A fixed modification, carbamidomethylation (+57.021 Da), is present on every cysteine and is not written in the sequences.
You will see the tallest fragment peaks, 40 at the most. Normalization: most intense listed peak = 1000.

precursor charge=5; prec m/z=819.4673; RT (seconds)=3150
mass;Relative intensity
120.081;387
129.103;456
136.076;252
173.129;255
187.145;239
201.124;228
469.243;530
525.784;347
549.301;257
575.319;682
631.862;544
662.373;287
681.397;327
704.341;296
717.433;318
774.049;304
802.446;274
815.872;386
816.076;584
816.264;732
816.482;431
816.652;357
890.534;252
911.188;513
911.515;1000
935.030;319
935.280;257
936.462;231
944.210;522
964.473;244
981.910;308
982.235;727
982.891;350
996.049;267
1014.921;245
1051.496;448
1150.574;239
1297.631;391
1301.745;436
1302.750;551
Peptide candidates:
#1 LDKSQIHDIVLVGGSTRIPKIQKLLQDFFNGKELNK as its M+1 isotope 60%
#2 something unlisted 40%
Measured neutral mass: 4092.300 Da (M+1 peak)
Fragment assignments: 802.446 (y7); 911.188 (y24+++); 944.210 (y25+++); 981.910 (y26+++); 1014.921 (y27+++); 469.243 (b8++); 525.784 (b9++); 575.319 (b10++); 631.862 (b11++); 681.397 (b12++); 129.103 (y1-H2O); 201.124 (a2); 815.872 (parent-NH3^5); 120.081 (imm F); 816.076 (parent-NH3^5 13C); 911.515 (y24+++ 13C); 982.235 (y26+++ 13C)

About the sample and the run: The origin of the sample is Homo sapiens. Cleavage enzyme: trypsin. Dissociation method: HCD.